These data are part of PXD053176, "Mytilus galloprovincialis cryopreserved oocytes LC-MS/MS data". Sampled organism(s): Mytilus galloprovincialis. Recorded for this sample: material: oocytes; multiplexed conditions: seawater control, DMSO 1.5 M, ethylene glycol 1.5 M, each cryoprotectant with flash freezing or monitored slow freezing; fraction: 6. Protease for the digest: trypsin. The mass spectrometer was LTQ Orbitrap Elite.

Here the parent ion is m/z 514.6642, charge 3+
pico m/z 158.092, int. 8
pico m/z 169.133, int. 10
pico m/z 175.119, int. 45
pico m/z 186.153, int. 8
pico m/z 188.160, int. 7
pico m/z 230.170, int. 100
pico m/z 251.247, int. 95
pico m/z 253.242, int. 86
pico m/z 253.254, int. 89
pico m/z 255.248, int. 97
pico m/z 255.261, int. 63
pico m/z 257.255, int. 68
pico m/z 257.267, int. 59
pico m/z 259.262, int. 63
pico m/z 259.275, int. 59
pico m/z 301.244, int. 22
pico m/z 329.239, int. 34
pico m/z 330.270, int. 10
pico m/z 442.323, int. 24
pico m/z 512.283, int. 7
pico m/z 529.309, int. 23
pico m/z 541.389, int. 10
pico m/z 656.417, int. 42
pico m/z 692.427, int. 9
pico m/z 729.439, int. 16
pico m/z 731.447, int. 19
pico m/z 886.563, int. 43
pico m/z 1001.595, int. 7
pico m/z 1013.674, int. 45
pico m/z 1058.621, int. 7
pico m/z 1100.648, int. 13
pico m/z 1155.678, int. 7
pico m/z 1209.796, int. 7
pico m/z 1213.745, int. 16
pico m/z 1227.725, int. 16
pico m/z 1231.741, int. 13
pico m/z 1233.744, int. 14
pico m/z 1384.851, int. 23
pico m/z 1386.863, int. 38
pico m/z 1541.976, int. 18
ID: (+229.16)-VIVDK(+229.16)PVSAR [confident]
Chemical formula: C64[13C]8H126N16[15N]2O18; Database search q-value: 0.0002; Residues the ladder does not order: P6-V7, S8-A9
Peaks accounted for:
  175.119 y1 +R
  529.309 y5
  886.563 y6 +K(+229.16)
  1001.595 y7 +D
  1213.745 y9 +IV
  329.239 b1 +(+229.16)-V
  442.323 b2 +I
  541.389 b3 +V
  656.417 b4 +D
  1013.674 b5 +K(+229.16)
  1209.796 b7 +PV
  158.092 y1-NH3
  512.283 y5-NH3
  301.244 a1
  1541.976 precursor
  230.170 intact tag